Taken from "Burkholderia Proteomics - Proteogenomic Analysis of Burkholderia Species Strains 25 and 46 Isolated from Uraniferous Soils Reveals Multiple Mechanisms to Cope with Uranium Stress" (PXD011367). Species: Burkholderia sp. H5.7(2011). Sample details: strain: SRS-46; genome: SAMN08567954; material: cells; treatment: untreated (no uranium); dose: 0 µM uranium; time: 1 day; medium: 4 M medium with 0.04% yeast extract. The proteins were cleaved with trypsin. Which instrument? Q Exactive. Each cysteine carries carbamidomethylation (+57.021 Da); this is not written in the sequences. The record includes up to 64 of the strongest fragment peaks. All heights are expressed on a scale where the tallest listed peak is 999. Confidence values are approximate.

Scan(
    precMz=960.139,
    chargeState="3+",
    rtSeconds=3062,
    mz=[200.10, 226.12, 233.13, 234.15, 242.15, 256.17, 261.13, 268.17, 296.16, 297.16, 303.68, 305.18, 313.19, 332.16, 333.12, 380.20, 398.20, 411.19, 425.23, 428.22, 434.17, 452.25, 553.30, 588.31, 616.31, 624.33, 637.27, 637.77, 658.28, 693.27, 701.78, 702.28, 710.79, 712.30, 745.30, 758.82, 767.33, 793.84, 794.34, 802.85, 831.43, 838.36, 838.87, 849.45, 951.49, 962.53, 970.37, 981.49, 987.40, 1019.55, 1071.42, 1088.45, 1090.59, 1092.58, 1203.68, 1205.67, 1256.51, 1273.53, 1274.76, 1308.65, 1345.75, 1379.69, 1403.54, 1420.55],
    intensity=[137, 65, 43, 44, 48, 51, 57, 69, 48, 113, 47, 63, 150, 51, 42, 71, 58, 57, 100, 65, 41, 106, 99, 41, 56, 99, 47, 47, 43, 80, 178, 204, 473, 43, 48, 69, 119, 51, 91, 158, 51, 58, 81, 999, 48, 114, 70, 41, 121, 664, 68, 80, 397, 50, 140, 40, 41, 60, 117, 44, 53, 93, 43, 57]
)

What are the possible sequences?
{"QAIDDDSNQTGQM(+15.99)LAALAGLPQATFASK": "99%"}

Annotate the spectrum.
| m/z | ion |
|---|---|
| 200.10 | b2 |
| 226.12 | int PQ |
| 233.13 | int M(+15.99)L-CO |
| 234.15 | y2 |
| 242.15 | int LAG |
| 256.17 | int LAA |
| 261.13 | int M(+15.99)L |
| 268.17 | int GLP |
| 296.16 | b3-NH3 |
| 297.16 | int PQA |
| 305.18 | y3 |
| 313.19 | b3 |
| 332.16 | int M(+15.99)LA |
| 333.12 | int GQM(+15.99) |
| 398.20 | int PQAT |
| 411.19 | b4-NH3 |
| 425.23 | y8²⁺ |
| 428.22 | b4 |
| 434.17 | int TGQM(+15.99) |
| 452.25 | y4 |
| 553.30 | y5 |
| 624.33 | y6 |
| 658.28 | b6 |
| 745.30 | b7 |
| 831.43 | y8-H2O |
| 849.45 | y8 |
| 962.53 | y9 |
| 970.37 | b9-NH3 |
| 987.40 | b9 |
| 1019.55 | y10 |
| 1071.42 | b10-NH3 |
| 1088.45 | b10 |
| 1090.59 | y11 |
| 1203.68 | y12 |
| 1256.51 | b12-NH3 |
| 1273.53 | b12 |
| 1345.75 | y14 |
| 1403.54 | b13-NH3 |
| 1420.55 | b13 |